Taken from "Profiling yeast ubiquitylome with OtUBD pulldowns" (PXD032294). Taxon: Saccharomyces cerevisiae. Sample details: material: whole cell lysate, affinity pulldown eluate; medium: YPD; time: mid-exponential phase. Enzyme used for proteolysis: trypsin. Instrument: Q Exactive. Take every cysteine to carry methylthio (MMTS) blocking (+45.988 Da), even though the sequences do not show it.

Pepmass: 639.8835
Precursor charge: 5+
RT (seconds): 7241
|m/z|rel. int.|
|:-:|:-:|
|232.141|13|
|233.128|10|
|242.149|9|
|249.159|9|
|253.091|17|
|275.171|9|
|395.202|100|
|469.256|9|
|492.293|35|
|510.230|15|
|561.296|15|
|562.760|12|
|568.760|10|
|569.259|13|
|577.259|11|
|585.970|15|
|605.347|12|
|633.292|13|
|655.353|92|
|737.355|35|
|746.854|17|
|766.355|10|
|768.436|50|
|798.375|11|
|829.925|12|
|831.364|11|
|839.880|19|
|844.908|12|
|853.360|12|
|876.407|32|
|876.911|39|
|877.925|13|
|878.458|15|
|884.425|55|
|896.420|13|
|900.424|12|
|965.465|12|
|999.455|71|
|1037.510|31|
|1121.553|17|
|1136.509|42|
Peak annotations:
y2 232.141
y3 395.202
y4 510.230
y6 737.355
y7 884.425
y8 999.455
y9 1136.509
y9 2+ 568.760
y13 2+ 798.375
y15 2+ 876.407
b23 3+ 853.360
int(LQ) 242.149
int(HD) 253.091
y9 2+ M+1 569.259
y15 2+ M+1 876.911
Sequence: TGVEGYHDEDGFHGVAM(ox)LQHDFVQDYGR (confidence 0.90)
Mods: oxidation on M17
Elemental formula: C139H195N39O47S
Monoisotopic mass: 3194.3788 Da
Precursor error: +0.7 ppm
Share of listed intensity explained: 49%
Bond coverage: 10 of 27
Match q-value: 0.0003
Measured neutral mass: 3194.381 Da
Order taken from the database: T1-H13, G14-V15, A16-Q19, G27-R28